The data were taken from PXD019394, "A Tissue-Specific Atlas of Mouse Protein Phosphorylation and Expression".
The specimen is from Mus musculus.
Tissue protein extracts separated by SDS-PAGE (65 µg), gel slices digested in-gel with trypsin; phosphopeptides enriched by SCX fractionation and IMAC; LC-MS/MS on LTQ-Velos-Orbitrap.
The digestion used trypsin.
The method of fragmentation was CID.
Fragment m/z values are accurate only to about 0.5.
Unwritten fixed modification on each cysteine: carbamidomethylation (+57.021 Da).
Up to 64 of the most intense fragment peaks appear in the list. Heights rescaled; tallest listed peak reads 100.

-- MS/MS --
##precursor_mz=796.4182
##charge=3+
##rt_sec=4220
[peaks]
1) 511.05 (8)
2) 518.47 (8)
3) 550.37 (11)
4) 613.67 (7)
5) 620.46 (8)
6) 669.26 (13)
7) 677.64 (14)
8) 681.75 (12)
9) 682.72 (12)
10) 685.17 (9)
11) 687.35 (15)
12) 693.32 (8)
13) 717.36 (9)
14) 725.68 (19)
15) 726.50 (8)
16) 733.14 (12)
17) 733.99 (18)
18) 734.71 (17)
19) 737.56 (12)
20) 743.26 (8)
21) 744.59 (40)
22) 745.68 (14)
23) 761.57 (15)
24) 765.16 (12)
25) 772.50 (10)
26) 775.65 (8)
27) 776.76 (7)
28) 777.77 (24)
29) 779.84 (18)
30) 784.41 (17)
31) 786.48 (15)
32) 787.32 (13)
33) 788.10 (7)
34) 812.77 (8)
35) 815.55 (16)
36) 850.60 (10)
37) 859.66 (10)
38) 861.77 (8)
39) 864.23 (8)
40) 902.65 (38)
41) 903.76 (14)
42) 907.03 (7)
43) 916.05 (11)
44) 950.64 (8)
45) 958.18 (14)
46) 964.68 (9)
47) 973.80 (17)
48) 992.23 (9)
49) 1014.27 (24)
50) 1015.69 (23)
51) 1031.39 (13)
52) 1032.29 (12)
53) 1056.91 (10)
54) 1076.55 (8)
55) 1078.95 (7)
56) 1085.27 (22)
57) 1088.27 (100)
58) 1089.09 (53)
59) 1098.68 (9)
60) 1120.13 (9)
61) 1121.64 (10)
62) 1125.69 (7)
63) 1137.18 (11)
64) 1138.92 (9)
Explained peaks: 687.35 = y7, 744.59 = y8 +G, 815.55 = y9 +A, 902.65 = y10 +S, 1015.69 = y11 +I, 772.50 = b6, 1098.68 = b9 +LVN, 786.48 = b14(2+), 850.60 = b16(2+) +AG, 1014.27 = b19(2+) +DVI, 1085.27 = b21(2+) +AA, 745.68 = y8+i, 903.76 = y10+i
Proposed peptide: THCPIYLVNVSSISAGDVIAAAK selected as M+1
Assignment confidence: fair
Next best: THCPIYLVN(+0.98)VSSISAGDVIAAAK [speculative]
Observed mass: 2386.233 Da (M+1 peak)